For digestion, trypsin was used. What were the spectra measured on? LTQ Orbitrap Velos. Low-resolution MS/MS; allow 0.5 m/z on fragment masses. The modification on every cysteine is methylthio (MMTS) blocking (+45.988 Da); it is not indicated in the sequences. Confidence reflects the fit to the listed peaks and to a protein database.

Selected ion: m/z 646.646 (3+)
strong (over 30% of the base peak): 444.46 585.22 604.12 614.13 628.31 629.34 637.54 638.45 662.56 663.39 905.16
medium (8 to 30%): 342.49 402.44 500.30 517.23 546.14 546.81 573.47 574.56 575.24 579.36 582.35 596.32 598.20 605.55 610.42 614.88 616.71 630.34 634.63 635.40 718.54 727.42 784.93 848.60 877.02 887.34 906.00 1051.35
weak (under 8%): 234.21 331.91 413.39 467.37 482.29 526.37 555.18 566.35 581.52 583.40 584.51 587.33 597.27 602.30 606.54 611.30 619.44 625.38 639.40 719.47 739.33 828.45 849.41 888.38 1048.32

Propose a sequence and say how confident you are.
{"GAGPSDEPPKDPQPSTTEK": "90%"}

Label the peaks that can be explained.
444.46 y8++, 517.23 b11-H2O++, 526.37 b11++, 575.24 b12++, 585.22 y16+++, 604.12 y17+++, 614.13 b7+ or y11++, 638.45 b13++, 662.56 y12++ or y6+, 727.42 y13++, 784.93 y14++, 828.45 y15++, 877.02 y16++, 887.34 y8+, 888.38 y8+ M+1, 905.16 y17++, 1051.35 b11+

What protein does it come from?
Proteasome subunit alpha type (BEMITA_LOCUS12030, A0A9P0F5X3), residues 243 to 261.